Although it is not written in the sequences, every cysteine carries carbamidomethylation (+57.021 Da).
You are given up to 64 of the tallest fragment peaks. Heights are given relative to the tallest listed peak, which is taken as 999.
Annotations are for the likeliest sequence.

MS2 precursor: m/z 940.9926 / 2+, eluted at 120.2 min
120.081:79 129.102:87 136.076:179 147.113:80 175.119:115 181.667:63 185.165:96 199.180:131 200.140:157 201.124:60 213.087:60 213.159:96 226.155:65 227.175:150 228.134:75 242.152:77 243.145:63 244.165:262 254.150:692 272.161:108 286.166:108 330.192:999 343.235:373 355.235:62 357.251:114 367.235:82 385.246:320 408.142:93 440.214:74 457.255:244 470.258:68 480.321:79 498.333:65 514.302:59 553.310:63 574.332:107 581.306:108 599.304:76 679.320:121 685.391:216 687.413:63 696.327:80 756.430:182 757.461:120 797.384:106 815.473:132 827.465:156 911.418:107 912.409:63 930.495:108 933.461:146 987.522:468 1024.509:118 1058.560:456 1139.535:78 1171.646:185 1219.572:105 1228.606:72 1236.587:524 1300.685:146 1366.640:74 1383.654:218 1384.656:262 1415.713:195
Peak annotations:
* 120.081 = imm(F)
* 129.102 = y1-H2O
* 136.076 = imm(Y)
* 147.113 = y1
* 244.165 = a3
* 254.150 = b3-H2O
* 272.161 = b3
* 357.251 = a4
* 367.235 = b4-H2O
* 385.246 = b4
* 440.214 = PDLN internal
* 480.321 = b5-H2O
* 498.333 = b5
* 696.327 = y6
* 797.384 = y7
* 911.418 = y8
* 1024.509 = y9
* 1139.535 = y10
* 1219.572 = y11-NH3
* 1236.587 = y11
* 1366.640 = y12-NH3
* 1383.654 = y12
* 1384.656 = y12 13C
Rank 1: ATVLIFPDLNTGNNTYK
Confidence: confident, 99%
Calculated monoisotopic mass: 1879.9680 Da
Precursor error: +1.4 ppm
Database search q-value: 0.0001
Protein: Phosphate acetyltransferase (pta, P9WHP1)
Protein positions: 624-640
Species: Mycobacterium tuberculosis
Observed mass: 1879.971 Da
Residues whose order the peaks leave open: A1-V3, G12-Y16

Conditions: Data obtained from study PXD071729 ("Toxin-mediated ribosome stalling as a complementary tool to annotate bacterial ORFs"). The sample material stems from Mycobacterium tuberculosis H37Rv. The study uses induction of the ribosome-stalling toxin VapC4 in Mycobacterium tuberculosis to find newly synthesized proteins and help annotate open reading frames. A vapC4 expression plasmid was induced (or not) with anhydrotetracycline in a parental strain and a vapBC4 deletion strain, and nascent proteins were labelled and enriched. The proteins were cleaved with trypsin. Spectra were acquired on Orbitrap Eclipse.